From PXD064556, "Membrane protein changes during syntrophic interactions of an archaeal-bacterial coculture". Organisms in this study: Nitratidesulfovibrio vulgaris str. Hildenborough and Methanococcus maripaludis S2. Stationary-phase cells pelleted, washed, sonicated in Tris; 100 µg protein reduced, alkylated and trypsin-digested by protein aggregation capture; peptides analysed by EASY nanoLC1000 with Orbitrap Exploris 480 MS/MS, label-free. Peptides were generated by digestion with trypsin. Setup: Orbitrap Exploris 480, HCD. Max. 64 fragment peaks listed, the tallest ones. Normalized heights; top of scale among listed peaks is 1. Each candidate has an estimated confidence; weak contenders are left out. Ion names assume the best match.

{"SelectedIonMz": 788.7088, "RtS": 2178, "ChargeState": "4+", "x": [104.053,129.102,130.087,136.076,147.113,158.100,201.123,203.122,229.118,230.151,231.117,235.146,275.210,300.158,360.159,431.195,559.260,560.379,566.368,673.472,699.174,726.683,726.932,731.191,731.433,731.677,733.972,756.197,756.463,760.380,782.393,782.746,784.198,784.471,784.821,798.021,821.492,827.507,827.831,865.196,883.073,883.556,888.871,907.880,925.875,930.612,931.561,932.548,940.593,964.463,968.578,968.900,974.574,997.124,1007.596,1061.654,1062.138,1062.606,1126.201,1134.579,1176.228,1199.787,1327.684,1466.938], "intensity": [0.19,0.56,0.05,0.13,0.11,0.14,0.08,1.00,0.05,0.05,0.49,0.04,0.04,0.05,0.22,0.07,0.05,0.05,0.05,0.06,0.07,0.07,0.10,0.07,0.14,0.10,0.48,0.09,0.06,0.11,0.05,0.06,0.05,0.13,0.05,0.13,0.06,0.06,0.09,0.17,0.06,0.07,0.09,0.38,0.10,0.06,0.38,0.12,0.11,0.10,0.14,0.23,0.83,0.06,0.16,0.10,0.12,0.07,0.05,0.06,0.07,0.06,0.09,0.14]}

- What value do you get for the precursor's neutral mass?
  The calculation (m/z − 1.00728) × 4 returns 3150.806 Da.

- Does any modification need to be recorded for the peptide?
  No, none to report.

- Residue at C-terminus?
  Lysine [K].

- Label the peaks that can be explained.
  147.113,y1 +K
275.210,y2 +K
560.379,y5 +ALT
673.472,y6 +L
930.612,y8 +EK
1199.787,y11 +GLV
1466.938,y14 +PGL
733.972,y14^2
798.021,y15^2 +K
883.073,y17^2 +AV
940.593,y18^2 +D
997.124,y19^2 +I
1061.654,y20^2 +E
1176.228,y22^2 +TK
827.507,y23^3 +E
865.196,y24^3 +L
888.871,y25^3 +A
907.880,y26^3 +G
931.561,y27^3 +A
974.574,y28^3 +E
1007.596,y29^3 +V
231.117,b2 +MV
360.159,b3 +E
431.195,b4 +A
559.260,b6 +GA
129.102,y1-18
130.087,y1-17
203.122,a2
784.198,prec-18^4
201.123,internal VE-28
229.118,internal VE
230.151,internal TK
300.158,internal VEA
104.053,imm(M)

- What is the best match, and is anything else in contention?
  1. MVEAGALETKEIDAVKPGLGLVEKLALTKK	secure, 99%

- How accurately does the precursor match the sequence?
  The error is +3.9 ppm, given a calculated m/z of 788.7057.

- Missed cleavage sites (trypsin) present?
  3, namely after K10, K24 and K29.